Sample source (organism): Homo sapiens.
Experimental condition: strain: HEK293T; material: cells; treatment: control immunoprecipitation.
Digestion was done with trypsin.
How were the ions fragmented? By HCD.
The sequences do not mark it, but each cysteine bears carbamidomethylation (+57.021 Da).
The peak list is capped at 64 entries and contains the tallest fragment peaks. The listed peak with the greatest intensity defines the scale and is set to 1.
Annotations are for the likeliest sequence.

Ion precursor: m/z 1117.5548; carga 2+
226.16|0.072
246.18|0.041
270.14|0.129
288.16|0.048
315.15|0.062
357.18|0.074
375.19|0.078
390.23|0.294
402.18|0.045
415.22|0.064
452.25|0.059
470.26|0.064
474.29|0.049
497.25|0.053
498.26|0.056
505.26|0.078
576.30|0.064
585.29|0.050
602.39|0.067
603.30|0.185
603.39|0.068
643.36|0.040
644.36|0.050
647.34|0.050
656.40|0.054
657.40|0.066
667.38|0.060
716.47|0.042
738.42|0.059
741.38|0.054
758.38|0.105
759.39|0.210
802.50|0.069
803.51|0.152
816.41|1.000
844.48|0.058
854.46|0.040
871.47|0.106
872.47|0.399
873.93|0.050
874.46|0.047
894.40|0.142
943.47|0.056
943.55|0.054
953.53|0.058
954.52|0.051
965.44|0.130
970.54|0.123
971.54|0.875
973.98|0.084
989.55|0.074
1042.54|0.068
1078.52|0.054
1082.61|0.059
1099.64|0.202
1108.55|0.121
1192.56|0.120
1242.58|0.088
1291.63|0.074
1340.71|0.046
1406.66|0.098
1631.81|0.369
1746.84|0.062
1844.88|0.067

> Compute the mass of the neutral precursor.
Result 2233.095 Da; calc: (m/z − 1.00728) × 2.

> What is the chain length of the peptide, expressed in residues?
A total of 22 residues.

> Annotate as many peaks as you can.
246.18 is y2, 390.23 is y4, 505.26 is y5, 576.30 is y6, 647.34 is y7, 894.40 is y9, 965.44 is y10, 1078.52 is y11, 1192.56 is y12, 1291.63 is y13, 1406.66 is y14, 1631.81 is y16, 816.41 is y16++, 1746.84 is y17, 973.98 is y19++, 288.16 is b3, 375.19 is b4, 603.30 is b6, 943.47 is b9, 1042.54 is b10, 1340.71 is b13, 1844.88 is b18, 270.14 is b3-H2O, 357.18 is b4-H2O, 470.26 is b5-H2O, 585.29 is b6-H2O, 1108.55 is precursor-H2O++, 226.16 is PK internal, 415.22 is VSLD internal, 667.38 is PKDVNL internal

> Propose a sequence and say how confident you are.
STVSLDPKDVNLASCAADGSVK
Certainty: firm

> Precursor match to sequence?
Expected m/z 1117.5521; deviation +2.4 ppm.

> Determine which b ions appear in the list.
b3, b4, b6, b9, b10, b13 and b18.

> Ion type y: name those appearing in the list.
y2, y4, y5, y6, y7, y9, y10, y11, y12, y13, y14, y16, y17 and y19.